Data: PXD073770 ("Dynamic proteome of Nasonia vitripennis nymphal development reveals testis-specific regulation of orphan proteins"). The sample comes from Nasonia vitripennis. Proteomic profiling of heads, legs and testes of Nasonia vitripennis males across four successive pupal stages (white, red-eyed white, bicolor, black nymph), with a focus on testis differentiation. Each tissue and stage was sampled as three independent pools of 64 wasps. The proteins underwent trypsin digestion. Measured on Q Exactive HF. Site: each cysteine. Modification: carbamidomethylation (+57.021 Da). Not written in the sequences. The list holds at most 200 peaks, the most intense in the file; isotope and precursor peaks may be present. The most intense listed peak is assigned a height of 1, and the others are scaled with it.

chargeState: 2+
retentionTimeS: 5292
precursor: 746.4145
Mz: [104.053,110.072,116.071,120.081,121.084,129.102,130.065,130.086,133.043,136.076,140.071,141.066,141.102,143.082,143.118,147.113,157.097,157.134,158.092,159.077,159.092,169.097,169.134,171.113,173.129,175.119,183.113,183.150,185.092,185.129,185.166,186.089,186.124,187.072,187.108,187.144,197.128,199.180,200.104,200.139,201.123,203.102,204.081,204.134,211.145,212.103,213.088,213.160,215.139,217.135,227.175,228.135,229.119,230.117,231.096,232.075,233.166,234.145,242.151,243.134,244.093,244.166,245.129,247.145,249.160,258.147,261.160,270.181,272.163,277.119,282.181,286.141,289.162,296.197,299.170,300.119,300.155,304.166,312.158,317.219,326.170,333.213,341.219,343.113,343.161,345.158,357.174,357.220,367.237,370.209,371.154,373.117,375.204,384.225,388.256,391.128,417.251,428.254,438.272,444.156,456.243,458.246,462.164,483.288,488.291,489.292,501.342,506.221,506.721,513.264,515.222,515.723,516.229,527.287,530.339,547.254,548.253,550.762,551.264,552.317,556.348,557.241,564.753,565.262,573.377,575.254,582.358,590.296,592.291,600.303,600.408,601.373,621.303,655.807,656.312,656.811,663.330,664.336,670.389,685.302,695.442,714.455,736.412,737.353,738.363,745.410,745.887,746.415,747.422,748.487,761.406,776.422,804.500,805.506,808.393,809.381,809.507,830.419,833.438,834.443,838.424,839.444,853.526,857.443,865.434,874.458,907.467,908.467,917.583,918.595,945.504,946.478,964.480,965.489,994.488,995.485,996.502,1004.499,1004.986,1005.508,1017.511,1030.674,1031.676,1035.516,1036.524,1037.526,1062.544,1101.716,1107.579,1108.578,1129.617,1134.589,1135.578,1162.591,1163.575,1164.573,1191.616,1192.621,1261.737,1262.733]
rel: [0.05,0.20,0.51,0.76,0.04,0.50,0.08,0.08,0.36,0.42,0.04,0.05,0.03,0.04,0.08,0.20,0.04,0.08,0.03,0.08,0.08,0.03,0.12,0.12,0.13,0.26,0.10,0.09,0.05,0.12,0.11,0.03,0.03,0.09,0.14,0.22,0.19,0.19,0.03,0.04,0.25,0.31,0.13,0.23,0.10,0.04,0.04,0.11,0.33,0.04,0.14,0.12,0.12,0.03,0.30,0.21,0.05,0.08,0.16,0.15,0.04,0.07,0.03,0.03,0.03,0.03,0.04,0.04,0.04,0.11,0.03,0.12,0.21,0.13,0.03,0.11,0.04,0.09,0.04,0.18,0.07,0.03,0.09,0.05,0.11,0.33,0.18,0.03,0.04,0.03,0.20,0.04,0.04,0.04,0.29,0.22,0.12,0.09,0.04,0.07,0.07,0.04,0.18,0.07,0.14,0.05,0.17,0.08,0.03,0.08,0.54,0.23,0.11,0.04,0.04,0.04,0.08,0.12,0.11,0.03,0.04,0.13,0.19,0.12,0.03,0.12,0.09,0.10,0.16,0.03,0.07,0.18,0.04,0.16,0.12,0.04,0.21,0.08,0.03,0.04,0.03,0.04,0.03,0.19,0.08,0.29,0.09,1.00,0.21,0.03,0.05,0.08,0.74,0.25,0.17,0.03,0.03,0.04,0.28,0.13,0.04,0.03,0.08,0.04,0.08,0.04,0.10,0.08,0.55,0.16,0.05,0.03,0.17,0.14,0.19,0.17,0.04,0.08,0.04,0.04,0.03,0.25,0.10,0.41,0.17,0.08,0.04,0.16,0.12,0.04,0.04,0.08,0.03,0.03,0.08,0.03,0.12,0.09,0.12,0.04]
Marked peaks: 147.113 = y1, 204.134 = y2, 317.219 = y3, 388.256 = y4, 501.342 = y5, 600.408 = y6, 804.500 = y8, 917.583 = y9, 1030.674 = y10, 1101.716 = y11, 1261.737 = y12, 231.096 = b2, 391.128 = b3, 462.164 = b4, 575.254 = b5, 129.102 = y1-18, 130.086 = y1-17, 186.124 = y2-18, 187.108 = y2-17, 213.088 = b2-18, 373.117 = b3-18, 444.156 = b4-18, 557.241 = b5-18, 203.102 = a2, 547.254 = a5, 746.415 = precursor^2, 242.151 = internal-ALG, 304.166 = internal-GFV, 345.158 = internal-CAL, 417.251 = internal-LGFV, 458.246 = internal-CALL, 120.081 = imm F, 133.043 = imm C(cam), 121.084 = imm F+i, 805.506 = y8+i, 1031.676 = y10+i, 1262.733 = y12+i
Possible peptides: {"TECALLGFVIALGK": "99%"}
Chemical formula: C68H114N16O19S; Mass error: -1.5 ppm; Share of listed intensity explained: 34%; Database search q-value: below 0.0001